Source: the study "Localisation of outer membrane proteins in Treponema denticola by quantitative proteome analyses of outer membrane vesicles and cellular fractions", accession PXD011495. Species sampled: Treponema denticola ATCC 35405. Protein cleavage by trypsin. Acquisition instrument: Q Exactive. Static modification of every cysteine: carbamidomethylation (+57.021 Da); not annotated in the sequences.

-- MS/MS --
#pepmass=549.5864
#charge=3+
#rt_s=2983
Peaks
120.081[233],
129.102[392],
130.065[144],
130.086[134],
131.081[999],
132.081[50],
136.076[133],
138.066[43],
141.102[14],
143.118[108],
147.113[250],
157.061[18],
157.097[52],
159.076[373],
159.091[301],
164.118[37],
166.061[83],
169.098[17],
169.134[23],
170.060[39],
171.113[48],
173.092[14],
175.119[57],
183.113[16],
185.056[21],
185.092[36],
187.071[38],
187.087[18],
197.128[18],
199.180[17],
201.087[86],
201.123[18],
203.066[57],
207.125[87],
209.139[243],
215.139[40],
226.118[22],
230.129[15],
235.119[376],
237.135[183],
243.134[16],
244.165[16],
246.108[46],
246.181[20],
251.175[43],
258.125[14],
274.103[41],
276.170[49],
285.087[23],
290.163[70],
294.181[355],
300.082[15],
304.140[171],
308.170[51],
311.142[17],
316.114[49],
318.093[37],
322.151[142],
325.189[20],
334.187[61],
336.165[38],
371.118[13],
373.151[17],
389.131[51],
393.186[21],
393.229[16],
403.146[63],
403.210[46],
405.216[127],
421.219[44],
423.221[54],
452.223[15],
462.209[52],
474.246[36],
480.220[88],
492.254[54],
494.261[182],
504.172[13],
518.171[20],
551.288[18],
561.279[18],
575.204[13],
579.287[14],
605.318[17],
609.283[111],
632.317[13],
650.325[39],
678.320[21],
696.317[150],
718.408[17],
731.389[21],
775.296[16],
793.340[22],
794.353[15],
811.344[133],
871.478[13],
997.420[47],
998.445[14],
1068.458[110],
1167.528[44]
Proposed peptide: SASPHVAWDSDAEFK
Certainty: 99%
Theoretical neutral mass: 1645.7372 Da
Backbone bonds with an ion: 12 of 14
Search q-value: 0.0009
Protein match: Major outer sheath protein (TDE_0405, F7IWF6)
Protein positions: 96-110
Taxon: Treponema denticola
Precursor neutral mass: 1645.737 Da
Cleavage: one end was not made by the enzyme
Matched peaks:
120.081 → imm. F
129.102 → y1-H2O+
130.086 → y1-NH3+
131.081 → a2+
143.118 → int. VA-CO
147.113 → y1+
157.097 → int. SP-CO
159.076 → b2+
159.091 → imm. W
171.113 → int. VA
173.092 → int. AE-CO
185.056 → int. DS-H2O
185.092 → int. SP
187.071 → int. DA
201.087 → int. AE
203.066 → int. DS
207.125 → int. PH-CO
209.139 → int. HV-CO
230.129 → int. AW-CO
235.119 → int. PH
237.135 → int. HV
246.108 → b3+
258.125 → int. AW
274.103 → int. SDA
276.170 → y2-H2O+
294.181 → y2+
300.082 → int. DSD-H2O
304.140 → int. SPH-H2O
308.170 → int. HVA
316.114 → int. DAE
318.093 → int. DSD
322.151 → int. SPH
334.187 → int. PHV
373.151 → int. AWD
389.131 → int. DSDA
393.186 → int. ASPH
403.146 → int. SDAE
405.216 → y3-H2O+
421.219 → int. SPHV
423.221 → y3+
452.223 → a5+
462.209 → b5-H2O+
480.220 → b5+
494.261 → y4+
504.172 → int. WDSD
551.288 → a6+
561.279 → b6-H2O+
579.287 → b6+
609.283 → y5+
632.317 → b7-H2O+
650.325 → b7+
696.317 → y6+
793.340 → y7-H2O+
811.344 → y7+
997.420 → y8+
1068.458 → y9+
1167.528 → y10+